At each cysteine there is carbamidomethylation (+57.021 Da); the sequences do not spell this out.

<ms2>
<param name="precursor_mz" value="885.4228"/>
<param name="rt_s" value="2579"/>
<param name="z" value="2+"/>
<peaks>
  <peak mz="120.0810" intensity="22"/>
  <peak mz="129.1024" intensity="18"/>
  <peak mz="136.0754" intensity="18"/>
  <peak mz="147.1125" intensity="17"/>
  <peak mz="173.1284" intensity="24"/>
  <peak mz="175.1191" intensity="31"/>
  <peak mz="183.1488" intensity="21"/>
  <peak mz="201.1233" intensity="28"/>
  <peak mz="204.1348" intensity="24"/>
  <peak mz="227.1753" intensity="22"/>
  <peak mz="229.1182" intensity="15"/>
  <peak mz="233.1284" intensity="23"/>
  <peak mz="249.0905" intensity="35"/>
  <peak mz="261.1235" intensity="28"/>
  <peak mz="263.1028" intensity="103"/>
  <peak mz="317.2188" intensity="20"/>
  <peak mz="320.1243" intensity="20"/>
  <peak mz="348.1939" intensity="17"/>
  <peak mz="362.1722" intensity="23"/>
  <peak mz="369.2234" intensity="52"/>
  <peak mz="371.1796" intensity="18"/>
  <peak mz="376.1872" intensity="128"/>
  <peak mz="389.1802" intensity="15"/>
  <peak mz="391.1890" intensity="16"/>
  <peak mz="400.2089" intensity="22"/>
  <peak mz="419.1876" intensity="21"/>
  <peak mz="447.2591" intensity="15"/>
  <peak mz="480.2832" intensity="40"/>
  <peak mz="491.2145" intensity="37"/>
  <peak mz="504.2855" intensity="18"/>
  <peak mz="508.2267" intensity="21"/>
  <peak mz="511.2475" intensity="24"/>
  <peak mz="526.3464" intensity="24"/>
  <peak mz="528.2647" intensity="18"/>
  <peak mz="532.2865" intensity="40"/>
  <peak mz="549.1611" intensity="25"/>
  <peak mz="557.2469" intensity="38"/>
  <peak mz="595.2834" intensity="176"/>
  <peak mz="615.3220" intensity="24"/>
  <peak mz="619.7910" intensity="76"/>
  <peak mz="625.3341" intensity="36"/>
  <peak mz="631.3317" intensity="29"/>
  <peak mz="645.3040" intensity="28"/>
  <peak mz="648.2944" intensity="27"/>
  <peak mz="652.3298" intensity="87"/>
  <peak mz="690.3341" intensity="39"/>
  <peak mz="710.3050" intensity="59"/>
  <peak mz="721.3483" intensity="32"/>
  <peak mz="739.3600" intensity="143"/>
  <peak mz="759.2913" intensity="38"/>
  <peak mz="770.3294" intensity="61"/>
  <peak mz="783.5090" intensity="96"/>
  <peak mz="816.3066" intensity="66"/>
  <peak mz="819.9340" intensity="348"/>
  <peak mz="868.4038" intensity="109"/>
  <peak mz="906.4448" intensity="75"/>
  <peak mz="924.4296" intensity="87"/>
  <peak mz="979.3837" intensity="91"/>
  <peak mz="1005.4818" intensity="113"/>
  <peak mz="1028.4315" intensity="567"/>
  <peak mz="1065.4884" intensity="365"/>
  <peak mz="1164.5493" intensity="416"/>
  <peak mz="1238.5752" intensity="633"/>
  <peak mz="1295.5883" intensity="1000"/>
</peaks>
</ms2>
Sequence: FDIVGPICESGDYLGK - firm, 99%
Mods: only the fixed ones | Elemental formula: C79H120N18O26S | Calculated monoisotopic mass: 1768.8342 Da | Precursor error: -1.8 ppm | Explained intensity: 53% | Bond coverage: 12 of 15 | Neutral mass: 1768.831 Da
Labelled peaks: 147.1125 (y1+), 204.1348 (y2+), 317.2188 (y3+), 480.2832 (y4+), 652.3298 (y6+), 739.3600 (y7+), 868.4038 (y8+), 1028.4315 (y9+), 1238.5752 (y11+), 619.7910 (y11++), 1295.5883 (y12+), 648.2944 (y12++), 263.1028 (b2+), 376.1872 (b3+), 129.1024 (y1-H2O+), 721.3483 (y7-H2O+), 348.1939 (a3+), 201.1233 (internal DI-CO), 229.1182 (internal DI), 120.0810 (Imm-F), 136.0754 (Imm-Y)

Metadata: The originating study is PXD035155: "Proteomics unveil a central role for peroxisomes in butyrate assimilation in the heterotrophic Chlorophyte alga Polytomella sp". The sample is from Polytomella sp. SAG 198.80. Experimental condition: strain: SAG 198.80; material: cells; medium: HBP medium with butyrate (1 gC/L); time: exponential growth phase. Digestion enzyme: trypsin. MS used: Q Exactive HF.